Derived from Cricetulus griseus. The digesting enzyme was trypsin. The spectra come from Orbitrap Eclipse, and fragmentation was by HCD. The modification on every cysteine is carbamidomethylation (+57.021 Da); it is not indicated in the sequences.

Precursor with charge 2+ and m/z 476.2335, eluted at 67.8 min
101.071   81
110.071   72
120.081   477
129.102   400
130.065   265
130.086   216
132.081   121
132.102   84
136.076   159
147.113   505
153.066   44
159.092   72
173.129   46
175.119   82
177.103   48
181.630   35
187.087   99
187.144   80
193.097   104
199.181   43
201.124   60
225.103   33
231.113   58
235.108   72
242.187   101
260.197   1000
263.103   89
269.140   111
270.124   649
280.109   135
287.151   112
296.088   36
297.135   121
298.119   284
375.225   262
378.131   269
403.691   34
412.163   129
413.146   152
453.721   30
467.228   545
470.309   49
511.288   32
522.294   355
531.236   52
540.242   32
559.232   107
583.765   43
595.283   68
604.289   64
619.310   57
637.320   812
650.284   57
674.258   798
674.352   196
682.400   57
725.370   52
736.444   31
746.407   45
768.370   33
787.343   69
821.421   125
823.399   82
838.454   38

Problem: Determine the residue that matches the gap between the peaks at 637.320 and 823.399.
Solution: Spacing 186.079 -> tryptophan (W), residue mass 186.079.

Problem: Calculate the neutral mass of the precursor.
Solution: Computed: 950.452 Da. Method: (m/z − 1.00728) × 2.

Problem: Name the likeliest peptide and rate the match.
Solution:
1. QWDFDLK | 99%

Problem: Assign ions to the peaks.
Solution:
m/z 147.113: y1
m/z 260.197: y2
m/z 375.225: y3
m/z 522.294: y4
m/z 637.320: y5
m/z 823.399: y6
m/z 129.102: y1-H2O
m/z 130.086: y1-NH3
m/z 242.187: y2-H2O
m/z 619.310: y5-H2O
m/z 403.691: y6-NH3++
m/z 297.135: b2-H2O
m/z 298.119: b2-NH3
m/z 412.163: b3-H2O
m/z 413.146: b3-NH3
m/z 559.232: b4-H2O
m/z 674.258: b5-H2O
m/z 787.343: b6-H2O
m/z 101.071: a1
m/z 287.151: a2
m/z 467.228: precursor-H2O++
m/z 235.108: int. DF-CO
m/z 263.103: int. DF
m/z 378.131: int. DFD
m/z 120.081: F immonium
m/z 159.092: W immonium

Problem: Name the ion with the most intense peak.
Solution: At m/z 260.197: y2, corresponding to the last 2 residues (LK), charge 1+.